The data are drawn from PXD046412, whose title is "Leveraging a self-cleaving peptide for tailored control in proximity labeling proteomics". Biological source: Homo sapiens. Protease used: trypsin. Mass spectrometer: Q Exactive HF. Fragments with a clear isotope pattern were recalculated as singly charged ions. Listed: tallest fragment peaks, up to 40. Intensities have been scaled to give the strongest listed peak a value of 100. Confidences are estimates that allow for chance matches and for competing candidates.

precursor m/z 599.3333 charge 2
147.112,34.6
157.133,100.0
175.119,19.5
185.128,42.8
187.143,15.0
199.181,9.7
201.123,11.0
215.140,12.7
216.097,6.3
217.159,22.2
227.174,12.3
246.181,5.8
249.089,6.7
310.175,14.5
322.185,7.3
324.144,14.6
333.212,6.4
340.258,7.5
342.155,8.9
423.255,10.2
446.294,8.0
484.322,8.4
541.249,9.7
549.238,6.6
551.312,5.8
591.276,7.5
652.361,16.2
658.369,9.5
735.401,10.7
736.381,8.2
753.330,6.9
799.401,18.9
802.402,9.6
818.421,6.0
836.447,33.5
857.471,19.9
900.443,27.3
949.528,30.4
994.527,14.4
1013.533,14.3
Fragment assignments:
| m/z | ion |
|---|---|
| 147.112 | y1 |
| 157.133 | a2 |
| 185.128 | b2 |
| 187.143 | LT-CO internal |
| 199.181 | IL-CO internal |
| 215.140 | LT internal |
| 227.174 | IL internal |
| 249.089 | TM(ox) internal |
| 310.175 | y2 |
| 423.255 | y3 |
| 551.312 | y4 |
| 652.361 | y5 |
| 735.401 | y6-CH4SO |
| 799.401 | y6 |
| 836.447 | y7-CH4SO |
| 900.443 | y7 |
| 949.528 | y8-CH4SO |
| 1013.533 | y8 |
Potential peptides:
- AILTM(ox)TQLYK - very strong, 99%
Formula: C54H92N12O16S | Precursor error: +3.8 ppm | Bond coverage: 8 of 9 | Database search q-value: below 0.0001 | From protein: Symplekin (SYMPK, Q92797) | Residues: 129-138 | Organism: Homo sapiens | Neutral mass: 1196.652 Da | Residues the ladder does not order: A1-I2